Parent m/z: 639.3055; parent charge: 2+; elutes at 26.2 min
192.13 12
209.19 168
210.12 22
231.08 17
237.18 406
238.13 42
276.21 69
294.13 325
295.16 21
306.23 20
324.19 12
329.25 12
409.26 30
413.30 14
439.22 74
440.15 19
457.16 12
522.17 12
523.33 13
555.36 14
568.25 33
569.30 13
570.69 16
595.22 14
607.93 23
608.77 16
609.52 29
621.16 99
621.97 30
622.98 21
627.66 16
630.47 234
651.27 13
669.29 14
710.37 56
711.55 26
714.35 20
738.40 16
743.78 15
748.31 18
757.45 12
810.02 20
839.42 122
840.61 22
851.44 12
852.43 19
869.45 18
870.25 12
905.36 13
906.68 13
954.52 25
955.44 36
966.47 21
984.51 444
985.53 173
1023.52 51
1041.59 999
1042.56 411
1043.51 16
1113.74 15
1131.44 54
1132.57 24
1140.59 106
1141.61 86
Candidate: HVSDETSLDFK
How sure: 0.99
Modifications: none
Chemical formula: C55H84N14O21
Mass error: +2.3 ppm
Cleavages seen: 8 of 10
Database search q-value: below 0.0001
Protein match: Fumarate hydratase class II (fumC, A0A9X5LTD8)
Protein positions: 251-261
Taxon: Cutibacterium granulosum
Assignments: 294.13 is y(2), 409.26 is y(3), 710.37 is y(6), 839.42 is y(7), 954.52 is y(8), 1041.59 is y(9), 1140.59 is y(10), 237.18 is b(2), 439.22 is b(4), 568.25 is b(5), 984.51 is b(9), 1131.44 is b(10), 276.21 is y(2)-H2O, 1023.52 is y(9)-H2O, 966.47 is b(9)-H2O, 209.19 is a(2), 630.47 is prec-H2O++, 440.15 is b(4) isotope, 569.30 is b(5) isotope, 711.55 is y(6) isotope, 840.61 is y(7) isotope, 985.53 is b(9) isotope, 1042.56 is y(9) isotope, 1132.57 is b(10) isotope, 1141.61 is y(10) isotope

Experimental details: The sample under study is from Cutibacterium granulosum DSM 20700. The digesting enzyme was trypsin. Precursors were fragmented using CID; instrument: Orbitrap Fusion Lumos. Fragment tolerance: 0.5 m/z.